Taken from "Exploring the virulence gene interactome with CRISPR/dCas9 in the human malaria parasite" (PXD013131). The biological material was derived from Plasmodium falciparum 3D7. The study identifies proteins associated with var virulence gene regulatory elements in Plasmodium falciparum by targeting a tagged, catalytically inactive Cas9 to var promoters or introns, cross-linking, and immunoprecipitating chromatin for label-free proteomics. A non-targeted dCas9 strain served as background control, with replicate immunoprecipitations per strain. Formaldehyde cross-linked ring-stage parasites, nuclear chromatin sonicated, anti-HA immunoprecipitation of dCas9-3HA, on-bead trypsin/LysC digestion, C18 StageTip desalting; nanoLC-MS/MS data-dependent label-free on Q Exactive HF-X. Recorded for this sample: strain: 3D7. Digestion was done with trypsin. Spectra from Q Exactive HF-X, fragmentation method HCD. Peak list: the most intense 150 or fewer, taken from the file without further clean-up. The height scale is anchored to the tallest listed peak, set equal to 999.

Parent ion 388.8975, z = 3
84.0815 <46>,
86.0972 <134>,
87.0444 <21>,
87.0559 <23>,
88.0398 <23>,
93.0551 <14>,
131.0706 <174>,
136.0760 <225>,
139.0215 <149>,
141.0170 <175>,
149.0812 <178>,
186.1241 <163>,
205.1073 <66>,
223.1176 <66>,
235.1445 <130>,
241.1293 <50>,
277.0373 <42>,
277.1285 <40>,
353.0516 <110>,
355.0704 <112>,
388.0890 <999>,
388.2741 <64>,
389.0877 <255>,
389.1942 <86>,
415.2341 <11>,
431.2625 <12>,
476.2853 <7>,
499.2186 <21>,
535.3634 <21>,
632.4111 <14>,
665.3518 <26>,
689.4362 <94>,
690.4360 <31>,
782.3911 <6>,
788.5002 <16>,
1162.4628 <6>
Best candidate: NVYVGPFIKK
Confidence: 99%
Mods: none
Monoisotopic mass: 1163.6703 Da
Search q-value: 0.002
Protein's organism: Plasmodium falciparum
Measured neutral mass: 1163.671 Da
Peak labels: y4 at 535.3634, y5 at 632.4111, y6 at 689.4362, y7 at 788.5002, y8(2+) at 476.2853, a1 at 87.0559, a2 at 186.1241, int GPFI at 415.2341, imm(K-NH3) at 84.0815, imm(L/I) at 86.0972, imm(Y) at 136.0760, y6+i at 690.4360